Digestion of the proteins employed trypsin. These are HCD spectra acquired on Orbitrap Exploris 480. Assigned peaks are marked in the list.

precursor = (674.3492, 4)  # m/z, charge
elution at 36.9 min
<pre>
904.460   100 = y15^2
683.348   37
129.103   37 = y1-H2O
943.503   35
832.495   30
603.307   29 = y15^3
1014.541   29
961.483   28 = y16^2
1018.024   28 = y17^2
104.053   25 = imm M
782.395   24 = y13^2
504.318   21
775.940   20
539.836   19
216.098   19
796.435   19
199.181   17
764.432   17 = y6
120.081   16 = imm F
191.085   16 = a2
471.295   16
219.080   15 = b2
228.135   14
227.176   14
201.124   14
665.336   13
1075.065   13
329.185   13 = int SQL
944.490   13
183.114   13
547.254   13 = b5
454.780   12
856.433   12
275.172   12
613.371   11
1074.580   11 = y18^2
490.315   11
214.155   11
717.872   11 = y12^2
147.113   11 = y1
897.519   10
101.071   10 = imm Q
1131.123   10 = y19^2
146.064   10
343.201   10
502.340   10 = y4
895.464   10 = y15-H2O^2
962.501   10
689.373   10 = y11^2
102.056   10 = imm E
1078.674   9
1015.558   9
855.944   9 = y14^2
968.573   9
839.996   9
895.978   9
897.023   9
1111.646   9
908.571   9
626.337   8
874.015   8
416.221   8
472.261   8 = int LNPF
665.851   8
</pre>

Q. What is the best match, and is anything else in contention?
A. MSSQLILNPFEGHESFIFDKQVK (prob. 99%)

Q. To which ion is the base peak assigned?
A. You are looking at y15^2 at m/z 904.460, which corresponds to the last 15 residues (PFEGHESFIFDKQVK), charge 2+.

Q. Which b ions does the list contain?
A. b2 and b5.

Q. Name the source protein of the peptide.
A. Diadenylate cyclase (dacZ, Q6LX73, Methanococcus maripaludis), residues 196 to 218.